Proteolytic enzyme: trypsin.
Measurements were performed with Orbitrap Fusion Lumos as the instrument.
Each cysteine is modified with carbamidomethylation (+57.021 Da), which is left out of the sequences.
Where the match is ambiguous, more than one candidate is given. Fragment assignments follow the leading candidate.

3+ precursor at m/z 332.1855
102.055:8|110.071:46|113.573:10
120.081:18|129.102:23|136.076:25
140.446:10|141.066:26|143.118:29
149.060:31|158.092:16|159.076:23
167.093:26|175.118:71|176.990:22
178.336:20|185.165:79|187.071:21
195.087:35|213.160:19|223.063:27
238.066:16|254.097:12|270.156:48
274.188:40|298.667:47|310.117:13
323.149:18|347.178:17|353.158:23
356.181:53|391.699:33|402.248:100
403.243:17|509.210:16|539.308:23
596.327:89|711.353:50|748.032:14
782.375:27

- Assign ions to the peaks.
  - imm H, 110.07
- y1-NH3, 158.09
- internal AD-CO, 159.08
- internal GH-CO, 167.09
- y1, 175.12
- a2, 185.17
- internal AD, 187.07
- internal GH, 195.09
- b2, 213.16
- y4^2, 270.16
- y2, 274.19
- y5^2, 298.67
- internal DGH, 310.12
- internal GHQ, 323.15
- y6-H2O^2, 347.18
- y6^2, 356.18
- y7^2, 391.70
- y3, 402.25
- y4, 539.31
- y5, 596.33
- y6, 711.35

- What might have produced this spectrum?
  LVADGHQVR (near certain)